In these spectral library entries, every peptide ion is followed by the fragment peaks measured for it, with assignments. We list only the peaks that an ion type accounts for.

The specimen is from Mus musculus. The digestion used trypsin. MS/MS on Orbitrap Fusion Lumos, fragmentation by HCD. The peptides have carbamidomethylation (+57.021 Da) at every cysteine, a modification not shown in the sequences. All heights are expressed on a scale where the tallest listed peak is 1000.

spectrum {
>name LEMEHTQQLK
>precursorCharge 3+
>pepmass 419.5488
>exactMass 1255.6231
129.102  1000 = y1-H2O,
110.071  632 = imm. H,
215.139  621 = a2,
147.113  618 = y1,
617.361  564 = y5,
377.714  463 = y6^2+,
130.086  418 = y1-NH3,
754.420  387 = y6,
563.272  319 = y9-H2O^2+,
243.134  211 = b2,
260.197  201 = y2,
507.754  200 = y8^2+,
368.709  200 = y6-H2O^2+,
883.462  173 = y7,
433.232  141 = y7-H2O^2+,
516.314  126 = y4,
499.286  118 = y4-NH3,
358.172  113 = internal TQQ,
495.229  111 = internal HTQQ
}
How sure: 99%

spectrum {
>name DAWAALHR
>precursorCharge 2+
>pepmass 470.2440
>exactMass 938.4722
567.336  1000 = y5,
159.092  999 = imm. W,
496.299  554 = y4,
368.698  318 = y6-NH3^2+,
753.415  289 = y6,
159.077  229 = a2,
175.119  209 = y1,
425.262  173 = y3,
373.151  116 = b3,
312.178  112 = y2,
187.072  81 = b2,
258.124  80 = internal AW,
377.212  77 = y6^2+,
230.129  72 = internal AW-CO,
444.188  62 = b4,
110.071  61 = imm. H,
295.152  56 = y2-NH3,
550.309  54 = y5-NH3,
329.163  28 = internal AWA,
479.272  27 = y4-NH3,
515.225  26 = b5,
355.140  23 = b3-H2O,
393.225  22 = internal AALH,
408.236  21 = y3-NH3,
412.730  18 = y7^2+,
284.173  17 = y5^2+,
322.187  15 = internal ALH,
158.092  14 = y1-NH3,
251.150  14 = internal LH,
248.653  13 = y4^2+,
442.244  13 = internal WAAL
}
How sure: 99%